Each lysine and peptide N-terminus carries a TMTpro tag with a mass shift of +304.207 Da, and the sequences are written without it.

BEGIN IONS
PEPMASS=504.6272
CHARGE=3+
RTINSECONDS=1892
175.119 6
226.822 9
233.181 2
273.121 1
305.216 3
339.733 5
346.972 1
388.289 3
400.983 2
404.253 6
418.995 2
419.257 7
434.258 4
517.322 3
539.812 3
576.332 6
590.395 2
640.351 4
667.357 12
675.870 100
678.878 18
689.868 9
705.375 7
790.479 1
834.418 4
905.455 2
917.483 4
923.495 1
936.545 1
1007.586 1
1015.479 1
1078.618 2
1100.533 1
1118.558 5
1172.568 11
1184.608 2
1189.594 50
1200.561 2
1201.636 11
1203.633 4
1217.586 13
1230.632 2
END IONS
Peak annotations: b4 (705.375); y4++ (404.253); b3 (576.332); y1 (175.119); y3++ (339.733); b1 (434.258); b5 (834.418); y7++ (539.812); intact tag (305.216); y2-NH3 (590.395); y7 (1078.618); b6 (905.455); y6 (1007.586); y5 (936.545); y4-NH3 (790.479)
Sequence: EAAEQ(deam)AKR
Match probability: 0.99
Runners-up: none
PTMs: deamidation on Q5
Explained intensity: 16%
Bonds covered: 7 of 7
Neutral mass: 1510.860 Da
Order not shown by the fragments: none

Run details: Enzyme: trypsin. The data come from Orbitrap Fusion Lumos.